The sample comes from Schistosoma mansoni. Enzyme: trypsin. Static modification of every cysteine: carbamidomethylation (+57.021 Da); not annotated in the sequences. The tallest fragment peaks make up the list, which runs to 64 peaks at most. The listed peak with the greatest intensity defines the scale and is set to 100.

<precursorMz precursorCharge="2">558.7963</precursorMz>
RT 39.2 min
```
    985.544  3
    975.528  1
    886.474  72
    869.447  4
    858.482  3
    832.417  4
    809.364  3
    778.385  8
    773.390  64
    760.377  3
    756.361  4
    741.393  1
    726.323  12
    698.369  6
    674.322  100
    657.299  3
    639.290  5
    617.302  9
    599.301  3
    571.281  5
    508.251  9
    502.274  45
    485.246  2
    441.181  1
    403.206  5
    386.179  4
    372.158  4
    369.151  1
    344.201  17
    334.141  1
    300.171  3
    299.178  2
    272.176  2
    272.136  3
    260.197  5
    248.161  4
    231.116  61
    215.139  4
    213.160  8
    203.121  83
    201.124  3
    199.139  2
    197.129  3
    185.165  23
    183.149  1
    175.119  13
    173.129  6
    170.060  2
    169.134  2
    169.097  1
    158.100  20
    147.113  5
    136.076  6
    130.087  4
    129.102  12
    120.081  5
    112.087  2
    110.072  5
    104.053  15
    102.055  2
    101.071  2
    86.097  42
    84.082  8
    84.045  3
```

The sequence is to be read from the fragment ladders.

With a charge of 2+, the precursor at m/z 558.7963 amounts to 1115.578 Da as a neutral molecule.

y series, read from the C-terminus, starting from water plus a proton (19.018):
y1 175.119: +156.101 = R
y3 403.206: +228.087 = tentatively M + P, or N + N, order unknown
y4 502.274: +99.068 = V
y5 617.302: +115.028 = D
y6 674.322: +57.020 = G
y7 773.390: +99.068 = V
y8 886.474: +113.084 = L/I
y9 985.544: +99.070 = V
Gap from the last y ion to MH+: 131.04 = M

b-ion ladder, read starting at the N-terminus, from a single proton (1.007):
b2 231.116: +230.109 = tentatively E + T, or M + V, order unknown
b3 344.201: +113.085 = L/I

The steps fix MVLVGDV{228.087}R, where a mass stands for residues that they leave open. I and L are not distinguished.

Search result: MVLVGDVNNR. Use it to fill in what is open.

NN weighs 228.086, for the gap of 228.087.
The peptide's calculated mass is 1115.576 Da.

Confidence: confident, 99%
Fragment assignments:
imm. L/I	86.097
imm. M	104.053
imm. R-NH3	112.087
y(1)	175.119
int VL-CO	185.165
a(2)	203.121
int VL	213.160
b(2)	231.116
y(2)-NH3	272.136
b(3)	344.201
y(3)-NH3	386.179
y(3)	403.206
y(4)-NH3	485.246
y(4)	502.274
y(5)	617.302
y(6)-NH3	657.299
y(6)	674.322
y(7)-NH3	756.361
y(7)	773.390
y(8)-NH3	869.447
y(8)	886.474
y(9)	985.544